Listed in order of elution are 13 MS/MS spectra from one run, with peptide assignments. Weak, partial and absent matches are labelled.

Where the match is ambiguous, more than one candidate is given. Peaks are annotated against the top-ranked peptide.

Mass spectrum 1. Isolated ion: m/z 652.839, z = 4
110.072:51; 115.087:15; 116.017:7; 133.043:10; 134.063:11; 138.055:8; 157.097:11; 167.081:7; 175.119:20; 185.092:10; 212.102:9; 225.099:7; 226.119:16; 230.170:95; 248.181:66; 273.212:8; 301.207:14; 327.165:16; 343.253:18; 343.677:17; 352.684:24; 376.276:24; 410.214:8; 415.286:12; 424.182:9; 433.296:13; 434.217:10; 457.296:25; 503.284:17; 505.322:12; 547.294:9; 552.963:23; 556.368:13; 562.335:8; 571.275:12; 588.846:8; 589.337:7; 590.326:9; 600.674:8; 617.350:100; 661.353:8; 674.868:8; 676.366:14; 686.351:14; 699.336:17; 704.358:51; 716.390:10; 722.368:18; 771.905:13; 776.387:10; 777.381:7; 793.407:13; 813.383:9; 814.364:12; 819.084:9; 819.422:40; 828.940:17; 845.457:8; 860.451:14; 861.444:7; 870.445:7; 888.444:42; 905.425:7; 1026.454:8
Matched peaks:
- y_1, 376.276
- y_2, 433.296
- y_3, 562.335
- y_4, 722.368
- y_5, 819.422
- y_5^2, 410.214
- y_6^2, 588.846
- y_7^2, 617.350
- y_11^2, 860.451
- b_1, 343.253
- b_2, 503.284
- b_4, 704.358
- b_6, 888.444
- y_2-18, 415.286
- y_4-18^2, 352.684
- b_4-18, 686.351
- a_3, 589.337
- a_4, 676.366
- C(cam) immonium, 133.043
- tag ion, 230.170
Candidate sequences:
1. (tmt)-LC(cam)NSPSPQM(ox)NGK(tmt)PC(cam)EGK(tmt) picked at isotope +1 (0.75)
2. (tmt)-LC(cam)NSPSPQM(ox)N(deam)GK(tmt)PC(cam)EGK(tmt) (0.15)
3. (tmt)-LC(cam)NSPSP(ox)QMNGK(tmt)PC(cam)EGK(tmt) picked at isotope +1 (0.10)
Source protein: Thrombospondin-1 (THBS1, Q28178)

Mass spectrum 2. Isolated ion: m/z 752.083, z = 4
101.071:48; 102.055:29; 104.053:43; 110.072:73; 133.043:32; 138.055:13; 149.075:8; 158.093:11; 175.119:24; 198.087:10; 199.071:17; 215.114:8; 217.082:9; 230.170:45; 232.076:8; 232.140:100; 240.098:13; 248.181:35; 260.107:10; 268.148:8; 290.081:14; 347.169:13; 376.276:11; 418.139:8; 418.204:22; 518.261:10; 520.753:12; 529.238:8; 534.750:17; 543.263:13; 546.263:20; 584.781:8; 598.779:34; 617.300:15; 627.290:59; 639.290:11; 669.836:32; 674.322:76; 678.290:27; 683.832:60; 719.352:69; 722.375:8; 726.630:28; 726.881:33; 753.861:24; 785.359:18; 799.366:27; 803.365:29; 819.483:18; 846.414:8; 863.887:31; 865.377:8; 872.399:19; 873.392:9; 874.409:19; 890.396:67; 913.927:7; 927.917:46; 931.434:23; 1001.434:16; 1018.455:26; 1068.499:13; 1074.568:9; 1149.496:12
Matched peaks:
- y_1, 175.119
- y_2, 232.140
- y_3, 347.169
- y_4, 418.204
- y_5, 546.263
- y_6, 617.300
- y_7, 674.322
- y_8, 803.365
- y_9, 890.396
- y_10, 1018.455
- y_11, 1149.496
- b_2, 518.261
- b_3, 678.290
- b_5, 874.409
- b_6, 931.434
- b_7, 1068.499
- b_7^2, 534.750
- b_8^2, 598.779
- b_9^2, 627.290
- b_10^2, 683.832
- b_11^2, 719.352
- b_12^2, 799.366
- b_13^2, 863.887
- b_14^2, 927.917
- y_1-17, 158.093
- y_2-17, 215.114
- y_5-17, 529.238
- y_8-18, 785.359
- y_10-17, 1001.434
- a_5, 846.414
- int(SE-18), 199.071
- int(SE), 217.082
- int(AC(cam)), 232.076
- int(QM), 260.107
- int(C(cam)E), 290.081
- int(C(cam)EQ), 418.139
- Q immonium, 101.071
- E immonium, 102.055
- M immonium, 104.053
- H immonium, 110.072
- C(cam) immonium, 133.043
- tag ion, 230.170
Candidate sequences:
1. (tmt)-C(cam)QC(cam)PVGHQGLAC(cam)EQMQSEGAQADGR picked at isotope +2 (0.98)
Source protein: Complement component 8, alpha polypeptide (C8A, Q2KIH5)
Residues the ladder does not order: C1-Q2, P4-V5

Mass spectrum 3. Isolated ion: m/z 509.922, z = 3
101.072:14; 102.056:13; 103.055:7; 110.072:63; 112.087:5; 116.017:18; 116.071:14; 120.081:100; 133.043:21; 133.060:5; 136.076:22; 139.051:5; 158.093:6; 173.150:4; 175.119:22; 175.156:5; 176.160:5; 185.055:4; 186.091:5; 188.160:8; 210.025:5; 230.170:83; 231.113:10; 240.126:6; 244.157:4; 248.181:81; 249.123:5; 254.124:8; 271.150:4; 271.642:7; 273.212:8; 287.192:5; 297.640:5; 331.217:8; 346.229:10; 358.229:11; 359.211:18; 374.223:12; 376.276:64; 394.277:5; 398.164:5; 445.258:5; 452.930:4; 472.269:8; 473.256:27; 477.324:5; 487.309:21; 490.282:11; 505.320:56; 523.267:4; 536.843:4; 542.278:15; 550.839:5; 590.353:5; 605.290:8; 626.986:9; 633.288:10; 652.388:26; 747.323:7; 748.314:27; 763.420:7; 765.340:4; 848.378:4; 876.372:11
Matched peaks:
- y_1, 376.276
- y_2, 505.320
- y_3, 652.388
- b_1, 358.229
- b_2, 473.256
- b_3, 633.288
- b_4, 748.314
- b_5, 876.372
- y_2-18, 487.309
- y_2-18^2, 244.157
- y_4-17, 763.420
- a_2, 445.258
- a_3, 605.290
- a_5, 848.378
- Q immonium, 101.072
- E immonium, 102.056
- F immonium, 120.081
- C(cam) immonium, 133.043
- tag ion, 230.170
Candidate sequences:
1. (tmt)-QN(deam)C(cam)DQFEK(tmt) (0.70)
2. (tmt)-Q(deam)NC(cam)DQFEK(tmt) (0.25)
Same sequence; the site is what is uncertain.
Source protein: Albumin (ALB, P02769)

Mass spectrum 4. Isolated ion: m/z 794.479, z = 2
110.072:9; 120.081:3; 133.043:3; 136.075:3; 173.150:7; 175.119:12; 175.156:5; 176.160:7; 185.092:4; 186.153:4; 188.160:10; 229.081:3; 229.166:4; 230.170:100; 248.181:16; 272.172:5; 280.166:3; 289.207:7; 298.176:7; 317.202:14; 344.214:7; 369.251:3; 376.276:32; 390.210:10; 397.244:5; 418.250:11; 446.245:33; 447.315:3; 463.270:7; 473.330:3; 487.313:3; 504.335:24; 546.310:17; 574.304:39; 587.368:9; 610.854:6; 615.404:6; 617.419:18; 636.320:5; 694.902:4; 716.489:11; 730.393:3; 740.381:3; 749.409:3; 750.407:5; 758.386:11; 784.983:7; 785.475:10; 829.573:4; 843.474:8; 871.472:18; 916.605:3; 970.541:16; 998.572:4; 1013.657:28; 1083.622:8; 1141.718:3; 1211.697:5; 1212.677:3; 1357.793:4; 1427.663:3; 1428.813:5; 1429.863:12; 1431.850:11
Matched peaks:
- y_1, 376.276
- y_2, 504.335
- y_3, 617.419
- y_4, 716.489
- y_5, 829.573
- y_6, 916.605
- y_7, 1013.657
- y_8, 1141.718
- b_1, 317.202
- b_2, 446.245
- b_3, 574.304
- b_5, 758.386
- b_6, 871.472
- b_7, 970.541
- b_8, 1083.622
- b_5-18, 740.381
- a_1, 289.207
- a_2, 418.250
- a_3, 546.310
- a_5, 730.393
- a_6, 843.474
- int(PS), 185.092
- int(PSL-18), 280.166
- int(PSL), 298.176
- int(PSLV), 397.244
- tag ion, 230.170
Candidate sequences:
1. (tmt)-SEQPSLVIQK(tmt) picked at isotope +1 (0.99)
Source protein: Apolipoprotein B (APOB, E1BNR0)
Residues the ladder does not order: none

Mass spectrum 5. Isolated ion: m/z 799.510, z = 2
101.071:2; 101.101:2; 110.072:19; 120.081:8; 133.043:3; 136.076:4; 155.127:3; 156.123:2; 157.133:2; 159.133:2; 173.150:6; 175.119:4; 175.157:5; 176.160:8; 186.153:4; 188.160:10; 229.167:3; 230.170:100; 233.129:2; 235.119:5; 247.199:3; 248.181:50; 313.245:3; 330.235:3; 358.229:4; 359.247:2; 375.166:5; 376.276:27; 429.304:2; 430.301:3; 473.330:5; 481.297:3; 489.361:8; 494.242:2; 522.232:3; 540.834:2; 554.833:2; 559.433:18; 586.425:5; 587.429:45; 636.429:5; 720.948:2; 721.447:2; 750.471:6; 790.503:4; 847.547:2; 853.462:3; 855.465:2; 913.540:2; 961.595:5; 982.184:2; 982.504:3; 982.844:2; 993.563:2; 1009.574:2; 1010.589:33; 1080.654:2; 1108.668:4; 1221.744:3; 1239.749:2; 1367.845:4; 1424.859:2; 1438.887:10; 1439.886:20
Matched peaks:
- y_1, 376.276
- y_2, 489.361
- y_3, 636.429
- y_4, 750.471
- y_5, 913.540
- y_6, 1010.589
- b_1, 587.429
- b_3, 847.547
- b_4, 961.595
- b_4^2, 481.297
- b_5^2, 554.833
- b_6, 1221.744
- y_1-17, 359.247
- y_6-17, 993.563
- a_1, 559.433
- precursor-17^2, 790.503
- int(PYN), 375.166
- int(PYNF), 522.232
- F immonium, 120.081
- Y immonium, 136.076
- tag ion, 230.170
Candidate sequences:
1. (tmt)-K(tmt)PYNFLK(tmt) picked at isotope +1 (0.99)
Source protein: Complement component 8, alpha polypeptide (C8A, Q2KIH5)
Residues the ladder does not order: none

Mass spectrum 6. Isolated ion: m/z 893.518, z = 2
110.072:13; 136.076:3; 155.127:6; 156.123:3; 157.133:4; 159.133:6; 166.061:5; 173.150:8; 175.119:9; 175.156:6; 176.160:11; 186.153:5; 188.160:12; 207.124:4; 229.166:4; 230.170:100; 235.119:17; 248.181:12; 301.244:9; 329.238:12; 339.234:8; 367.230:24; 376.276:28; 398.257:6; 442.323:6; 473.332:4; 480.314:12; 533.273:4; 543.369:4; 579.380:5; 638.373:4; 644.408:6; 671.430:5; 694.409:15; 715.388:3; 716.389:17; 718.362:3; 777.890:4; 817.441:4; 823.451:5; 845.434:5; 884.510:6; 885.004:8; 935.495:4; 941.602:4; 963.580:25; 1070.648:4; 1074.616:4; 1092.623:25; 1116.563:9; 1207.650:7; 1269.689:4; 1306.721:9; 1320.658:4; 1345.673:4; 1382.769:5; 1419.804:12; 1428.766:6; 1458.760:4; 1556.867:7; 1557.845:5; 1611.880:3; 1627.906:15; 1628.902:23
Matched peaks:
- y_1, 376.276
- y_6, 941.602
- y_7, 1092.623
- y_8, 1207.650
- y_9, 1306.721
- y_10, 1419.804
- b_1, 367.230
- b_2, 480.314
- b_3, 579.380
- b_4, 694.409
- b_5, 845.434
- y_7-18, 1074.616
- a_1, 339.234
- a_5, 817.441
- precursor-18^2, 884.510
- precursor-17^2, 885.004
- H immonium, 110.072
- tag ion, 230.170
Candidate sequences:
1. (tmt)-HLVDEPQNLIK(tmt), carrying a sodium ion in place of a proton (+21.982 Da) at an undetermined site (0.90)
Source protein: Albumin (ALB, P02769)

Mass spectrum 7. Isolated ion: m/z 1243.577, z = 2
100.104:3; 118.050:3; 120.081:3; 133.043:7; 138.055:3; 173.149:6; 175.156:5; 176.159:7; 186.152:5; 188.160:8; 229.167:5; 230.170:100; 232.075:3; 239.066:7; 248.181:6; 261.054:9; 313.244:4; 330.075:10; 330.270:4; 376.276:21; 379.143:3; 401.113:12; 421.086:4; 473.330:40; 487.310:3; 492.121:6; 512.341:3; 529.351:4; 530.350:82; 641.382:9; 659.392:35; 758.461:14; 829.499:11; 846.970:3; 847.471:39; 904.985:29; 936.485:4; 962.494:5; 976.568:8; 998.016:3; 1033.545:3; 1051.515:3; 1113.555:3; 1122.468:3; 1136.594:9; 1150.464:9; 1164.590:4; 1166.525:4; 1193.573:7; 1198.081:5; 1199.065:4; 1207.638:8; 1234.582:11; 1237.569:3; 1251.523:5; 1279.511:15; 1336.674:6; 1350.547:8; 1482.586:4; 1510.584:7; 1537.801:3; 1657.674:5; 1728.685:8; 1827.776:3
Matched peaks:
- y_1, 376.276
- y_2, 473.330
- y_3, 530.350
- y_4, 659.392
- y_5, 758.461
- y_6, 829.499
- y_7, 976.568
- y_8, 1136.594
- y_9, 1207.638
- y_10, 1336.674
- b_7, 1150.464
- b_8, 1279.511
- b_9, 1350.547
- b_10, 1510.584
- b_12, 1728.685
- y_3-18, 512.341
- y_4-18, 641.382
- a_8, 1251.523
- a_10, 1482.586
- precursor-18^2, 1234.582
- int(C(cam)A), 232.075
- int(AC(cam)F), 379.143
- F immonium, 120.081
- C(cam) immonium, 133.043
- tag ion, 230.170
Candidate sequences:
1. (tmt)-C(cam)C(cam)AADDK(succ)EAC(cam)FAVEGPK(tmt) (0.90)
Source protein: Albumin (ALB, P02769)
Residues the ladder does not order: C1-K7

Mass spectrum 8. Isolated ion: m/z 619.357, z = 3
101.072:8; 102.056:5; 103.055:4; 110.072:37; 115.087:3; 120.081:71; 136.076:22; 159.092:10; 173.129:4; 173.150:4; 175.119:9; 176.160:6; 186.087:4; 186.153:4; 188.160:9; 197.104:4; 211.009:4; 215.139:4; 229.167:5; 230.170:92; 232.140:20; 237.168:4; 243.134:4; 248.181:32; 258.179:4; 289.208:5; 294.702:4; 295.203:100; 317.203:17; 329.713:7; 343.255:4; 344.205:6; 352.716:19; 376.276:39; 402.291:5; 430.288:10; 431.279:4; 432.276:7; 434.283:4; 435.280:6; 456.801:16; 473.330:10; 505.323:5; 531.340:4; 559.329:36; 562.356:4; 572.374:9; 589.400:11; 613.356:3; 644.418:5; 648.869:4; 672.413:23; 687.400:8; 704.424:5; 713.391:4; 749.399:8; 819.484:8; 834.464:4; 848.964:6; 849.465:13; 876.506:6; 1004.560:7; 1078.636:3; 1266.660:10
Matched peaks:
- y_1, 376.276
- y_3, 589.400
- y_3^2, 295.203
- y_4, 704.424
- y_4^2, 352.716
- y_9^2, 648.869
- y_10^2, 713.391
- b_1, 317.203
- b_2, 430.288
- b_3, 559.329
- b_4, 672.413
- b_5, 819.484
- b_6, 876.506
- b_7, 1004.560
- b_9, 1266.660
- y_2-17^2, 258.179
- y_3-17, 572.374
- y_4-17, 687.400
- y_4-17^2, 344.205
- y_5-17, 834.464
- a_1, 289.208
- a_2, 402.291
- a_3, 531.340
- a_4, 644.418
- int(GQ), 186.087
- int(IE-28), 215.139
- int(IE), 243.134
- Q immonium, 101.072
- E immonium, 102.056
- F immonium, 120.081
- tag ion, 230.170
Candidate sequences:
1. (tmt)-SIEIFGQFN(deam)GRK(tmt) picked at isotope +1 (0.90)
Source protein: Complement component C9 (C9, Q3MHN2)
Residues the ladder does not order: G10-R11

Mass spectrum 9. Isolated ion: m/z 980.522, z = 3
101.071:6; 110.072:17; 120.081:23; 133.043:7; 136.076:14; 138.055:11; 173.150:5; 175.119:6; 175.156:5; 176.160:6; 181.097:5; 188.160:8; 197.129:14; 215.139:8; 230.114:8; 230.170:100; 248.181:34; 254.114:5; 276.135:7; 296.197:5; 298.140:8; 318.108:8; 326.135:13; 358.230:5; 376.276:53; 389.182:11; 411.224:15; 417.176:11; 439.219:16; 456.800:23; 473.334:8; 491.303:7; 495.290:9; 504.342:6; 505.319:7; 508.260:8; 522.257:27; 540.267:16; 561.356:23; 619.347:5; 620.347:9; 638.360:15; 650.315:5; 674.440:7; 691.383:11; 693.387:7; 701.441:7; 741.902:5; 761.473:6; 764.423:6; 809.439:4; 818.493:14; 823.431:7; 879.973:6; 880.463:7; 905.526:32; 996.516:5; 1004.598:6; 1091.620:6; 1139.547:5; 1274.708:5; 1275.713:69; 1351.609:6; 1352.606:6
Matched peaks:
- y_1, 376.276
- y_4, 764.423
- b_1, 358.230
- b_7^2, 619.347
- b_10^2, 741.902
- b_11^2, 823.431
- b_12^2, 879.973
- Q immonium, 101.071
- Y immonium, 136.076
- tag ion, 230.170
Candidate sequences:
1. (tmt)-QSNSK(tmt)YAASSYLSLTDSDWK(tmt) picked at isotope +1 (0.75)

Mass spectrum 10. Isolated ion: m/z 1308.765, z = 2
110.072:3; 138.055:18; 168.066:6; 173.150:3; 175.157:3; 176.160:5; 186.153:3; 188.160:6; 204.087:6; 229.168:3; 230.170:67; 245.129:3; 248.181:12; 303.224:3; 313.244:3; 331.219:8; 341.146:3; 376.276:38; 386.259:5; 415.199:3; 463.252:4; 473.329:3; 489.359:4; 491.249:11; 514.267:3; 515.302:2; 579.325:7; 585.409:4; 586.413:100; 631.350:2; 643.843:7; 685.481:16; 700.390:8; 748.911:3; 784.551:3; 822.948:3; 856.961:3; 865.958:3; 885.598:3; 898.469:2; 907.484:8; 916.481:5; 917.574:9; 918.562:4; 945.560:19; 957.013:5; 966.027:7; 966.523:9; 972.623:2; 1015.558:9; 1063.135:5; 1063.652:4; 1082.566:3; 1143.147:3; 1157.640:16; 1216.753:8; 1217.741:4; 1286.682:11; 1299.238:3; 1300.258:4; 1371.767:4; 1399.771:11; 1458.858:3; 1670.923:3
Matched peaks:
- y_1, 376.276
- y_2, 489.359
- y_3, 586.413
- y_4, 685.481
- y_5, 784.551
- y_6, 885.598
- y_7, 972.623
- y_9, 1216.753
- y_11, 1458.858
- y_15^2, 1063.135
- y_16^2, 1143.147
- b_1, 331.219
- b_2, 491.249
- b_4, 945.560
- b_6, 1157.640
- b_7, 1286.682
- b_8, 1399.771
- b_8^2, 700.390
- b_9^2, 748.911
- b_11^2, 865.958
- b_12^2, 916.481
- b_13^2, 966.027
- b_14^2, 1015.558
- b_11-18^2, 856.961
- b_12-18^2, 907.484
- b_13-18^2, 957.013
- a_1, 303.224
- a_2, 463.252
- a_8, 1371.767
- precursor-18^2, 1299.238
- int(PF), 245.129
- tag ion, 230.170
- b_13^2 isotope, 966.523
Candidate sequences:
1. (tmt)-TC(cam)PK(tmt)PDELPFSTVVPLK(tmt) picked at isotope +1 (0.99)
Source protein: Beta-2-glycoprotein 1 (APOH, P17690)
Residues the ladder does not order: P3-K4, P5-D6

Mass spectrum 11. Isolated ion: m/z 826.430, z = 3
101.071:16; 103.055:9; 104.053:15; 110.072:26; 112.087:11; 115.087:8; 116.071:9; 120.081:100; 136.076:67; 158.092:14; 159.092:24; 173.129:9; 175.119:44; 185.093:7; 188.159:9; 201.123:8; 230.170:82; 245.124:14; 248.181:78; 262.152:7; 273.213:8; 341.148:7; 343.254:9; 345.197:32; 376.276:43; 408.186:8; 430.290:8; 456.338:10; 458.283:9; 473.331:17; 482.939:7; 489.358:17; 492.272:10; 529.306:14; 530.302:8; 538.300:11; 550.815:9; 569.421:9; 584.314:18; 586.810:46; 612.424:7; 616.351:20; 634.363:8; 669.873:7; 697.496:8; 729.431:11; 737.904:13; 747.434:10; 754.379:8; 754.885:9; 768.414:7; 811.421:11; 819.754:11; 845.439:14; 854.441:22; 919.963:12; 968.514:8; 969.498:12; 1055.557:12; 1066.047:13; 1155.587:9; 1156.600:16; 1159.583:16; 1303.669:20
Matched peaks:
- y_1, 175.119
- y_2, 262.152
- y_4, 538.300
- y_6, 768.414
- y_8, 968.514
- y_9, 1055.557
- y_10, 1156.600
- y_11, 1303.669
- y_19^2, 1066.047
- b_1, 345.197
- b_2, 458.283
- b_4, 616.351
- b_5, 729.431
- b_9^2, 586.810
- b_12^2, 754.379
- b_14^2, 854.441
- b_15^2, 919.963
- b_16^2, 969.498
- y_1-17, 158.092
- y_2-17, 245.124
- y_3-17, 408.186
- b_9-17, 1155.587
- b_14-18^2, 845.439
- a_2, 430.290
- precursor-18^3, 819.754
- int(SL-28), 173.129
- int(SL), 201.123
- M immonium, 104.053
- R-17 immonium, 112.087
- F immonium, 120.081
- Y immonium, 136.076
- tag ion, 230.170
- b_12^2 isotope, 754.885
Candidate sequences:
1. (tmt)-DLASLGRDDFTSLSMVLYSR picked at isotope +2 (0.99)
Source protein: Vitamin D-binding protein (I7CT57)
Residues the ladder does not order: A3-S4, G6-D9, L13-S14, L17-Y18

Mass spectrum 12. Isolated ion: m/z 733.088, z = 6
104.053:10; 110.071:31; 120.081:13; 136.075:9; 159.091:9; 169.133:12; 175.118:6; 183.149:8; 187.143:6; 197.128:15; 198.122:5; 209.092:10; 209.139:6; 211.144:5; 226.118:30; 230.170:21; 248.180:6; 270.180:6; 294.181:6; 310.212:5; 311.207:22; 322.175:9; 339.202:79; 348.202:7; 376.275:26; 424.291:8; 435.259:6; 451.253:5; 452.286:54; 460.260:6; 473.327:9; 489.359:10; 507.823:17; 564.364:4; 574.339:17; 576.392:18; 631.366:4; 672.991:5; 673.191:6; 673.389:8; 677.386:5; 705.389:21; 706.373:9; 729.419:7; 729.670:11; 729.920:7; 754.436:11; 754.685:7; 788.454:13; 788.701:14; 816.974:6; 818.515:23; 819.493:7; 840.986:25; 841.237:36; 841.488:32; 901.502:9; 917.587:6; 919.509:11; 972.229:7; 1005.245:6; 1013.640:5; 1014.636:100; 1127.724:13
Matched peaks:
- y_1, 175.118
- y_19^3, 972.229
- y_20^3, 1005.245
- b_4, 574.339
- b_7, 919.509
- b_7-18, 901.502
- precursor-18^6, 729.920
- M immonium, 104.053
- H immonium, 110.071
- W immonium, 159.091
- tag ion, 230.170
Candidate sequences:
1. (tmt)-SLSGMLTLPLHVGEK(tmt)VWLEAK(tmt)VETEK(tmt)PEQAR picked at isotope +1 (0.30)
2. (tmt)-SLSGMLTLPLHVGEK(tmt)VWLEAK(tmt)VETEK(tmt)PEQ(deam)AR (0.25)
Deamidation and a 13C precursor both add about 1 Da.

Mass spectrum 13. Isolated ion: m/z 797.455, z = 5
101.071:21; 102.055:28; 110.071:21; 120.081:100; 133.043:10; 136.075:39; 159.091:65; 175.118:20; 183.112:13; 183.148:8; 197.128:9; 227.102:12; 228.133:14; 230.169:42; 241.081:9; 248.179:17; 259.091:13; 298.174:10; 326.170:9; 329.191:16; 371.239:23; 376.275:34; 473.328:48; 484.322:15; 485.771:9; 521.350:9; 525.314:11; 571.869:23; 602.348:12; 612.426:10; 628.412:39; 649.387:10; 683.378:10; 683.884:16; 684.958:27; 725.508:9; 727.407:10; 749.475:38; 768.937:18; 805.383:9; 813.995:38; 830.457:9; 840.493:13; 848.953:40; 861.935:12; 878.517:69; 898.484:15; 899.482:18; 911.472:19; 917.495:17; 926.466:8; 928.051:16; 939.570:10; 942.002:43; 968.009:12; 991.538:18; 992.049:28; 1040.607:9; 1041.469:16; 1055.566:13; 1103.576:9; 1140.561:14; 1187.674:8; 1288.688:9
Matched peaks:
- y_1, 175.118
- y_3, 329.191
- y_5, 525.314
- y_9^2, 602.348
- y_10^2, 683.884
- y_12^2, 768.937
- y_13^2, 848.953
- y_14^2, 898.484
- y_15^2, 942.002
- y_16^2, 991.538
- y_17^2, 1055.566
- b_14-18^2, 1040.607
- Q immonium, 101.071
- E immonium, 102.055
- C(cam) immonium, 133.043
- Y immonium, 136.075
- tag ion, 230.169
- y_16^2 isotope, 992.049
Candidate sequences:
1. (tmt)-M(ox)PK(tmt)IITILEEEVQVSVC(cam)GLYTYGK(tmt)PVPGR picked at isotope +3 (0.50)
2. (tmt)-MPK(tmt)IITILEEEVQVSVC(cam)GLYTYGK(tmt)P(ox)VPGR picked at isotope +3 (0.25)
3. (tmt)-MPK(tmt)IITILEEEVQVSVC(cam)GLYTYGK(tmt)PVP(ox)GR picked at isotope +3 (0.10)
Same sequence; the site is what is uncertain.
Source protein: Alpha-2-macroglobulin (A2M, Q7SIH1)

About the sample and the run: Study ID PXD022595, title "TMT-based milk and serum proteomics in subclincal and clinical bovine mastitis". Species: Bos taurus. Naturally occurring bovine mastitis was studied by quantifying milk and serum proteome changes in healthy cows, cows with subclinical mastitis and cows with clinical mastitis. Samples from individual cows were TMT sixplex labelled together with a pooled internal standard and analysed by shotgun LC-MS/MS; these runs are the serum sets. Experimental condition: material: serum. The proteins underwent trypsin digestion. The instrument used was Q Exactive.